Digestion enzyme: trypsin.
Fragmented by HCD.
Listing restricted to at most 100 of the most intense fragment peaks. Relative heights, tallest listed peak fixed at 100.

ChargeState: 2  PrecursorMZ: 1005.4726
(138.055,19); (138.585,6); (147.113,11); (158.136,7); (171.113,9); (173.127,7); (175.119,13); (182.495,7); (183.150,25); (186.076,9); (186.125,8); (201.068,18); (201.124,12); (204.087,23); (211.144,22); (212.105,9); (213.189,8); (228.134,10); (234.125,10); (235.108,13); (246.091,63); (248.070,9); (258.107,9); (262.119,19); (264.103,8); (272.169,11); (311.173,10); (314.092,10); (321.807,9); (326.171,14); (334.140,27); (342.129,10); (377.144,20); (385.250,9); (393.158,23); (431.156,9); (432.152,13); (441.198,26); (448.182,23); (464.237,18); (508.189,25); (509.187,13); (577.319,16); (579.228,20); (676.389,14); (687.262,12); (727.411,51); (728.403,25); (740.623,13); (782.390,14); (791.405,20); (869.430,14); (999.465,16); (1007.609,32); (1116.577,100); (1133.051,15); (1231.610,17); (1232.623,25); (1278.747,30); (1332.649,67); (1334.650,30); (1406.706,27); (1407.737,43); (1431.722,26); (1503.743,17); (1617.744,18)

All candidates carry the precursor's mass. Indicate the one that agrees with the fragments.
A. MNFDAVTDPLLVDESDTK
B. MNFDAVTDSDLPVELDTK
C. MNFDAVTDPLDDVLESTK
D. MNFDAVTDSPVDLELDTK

Answer: C, MNFDAVTDPLDDVLESTK.

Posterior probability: 99%
Peaks accounted for:
* 147.113 = y1
* 246.091 = b2
* 326.171 = internal DPL
* 334.140 = internal FDA
* 377.144 = internal NFD
* 393.158 = b3
* 441.198 = internal DPLD
* 448.182 = internal NFDA
* 464.237 = y4
* 508.189 = b4
* 577.319 = y5
* 579.228 = b5
* 676.389 = y6
* 791.405 = y7
* 1116.577 = y10
* 1231.610 = y11
* 1332.649 = y12
* 1431.722 = y13